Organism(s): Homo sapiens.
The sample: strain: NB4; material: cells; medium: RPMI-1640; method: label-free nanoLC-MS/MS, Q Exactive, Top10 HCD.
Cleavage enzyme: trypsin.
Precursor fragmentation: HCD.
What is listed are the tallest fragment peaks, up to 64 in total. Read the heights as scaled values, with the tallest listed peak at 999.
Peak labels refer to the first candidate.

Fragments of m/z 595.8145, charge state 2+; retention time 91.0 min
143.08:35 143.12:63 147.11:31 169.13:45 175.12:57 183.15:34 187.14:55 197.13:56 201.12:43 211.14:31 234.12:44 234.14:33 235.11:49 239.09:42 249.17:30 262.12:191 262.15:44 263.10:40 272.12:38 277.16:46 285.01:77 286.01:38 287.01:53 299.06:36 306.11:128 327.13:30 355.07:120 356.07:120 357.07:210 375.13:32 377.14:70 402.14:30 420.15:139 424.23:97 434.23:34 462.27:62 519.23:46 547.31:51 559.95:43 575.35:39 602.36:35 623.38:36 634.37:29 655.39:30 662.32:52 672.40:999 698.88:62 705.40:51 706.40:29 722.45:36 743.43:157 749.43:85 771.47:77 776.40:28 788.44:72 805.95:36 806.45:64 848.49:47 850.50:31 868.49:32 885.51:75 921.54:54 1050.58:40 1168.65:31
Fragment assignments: y6 = 672.40 | b3 = 420.15 | b2 = 306.11 | y7 = 771.47 | y8 = 885.51 | y4 = 462.27 | y1 = 175.12 | b4 = 519.23 | y2 = 262.15 | y5 = 575.35 | y8-NH3 = 868.49 | b3-H2O = 402.14
Proposed sequence: (carb)-DFNVPLSISR (confidence 0.99)
Molecular formula: C52H83N15O17
Calculated monoisotopic mass: 1189.6091 Da
Mass error: +4.5 ppm
Share of listed intensity explained: 37%
Observed mass: 1189.614 Da
Residues the ladder does not order: D1-F2, S7-I8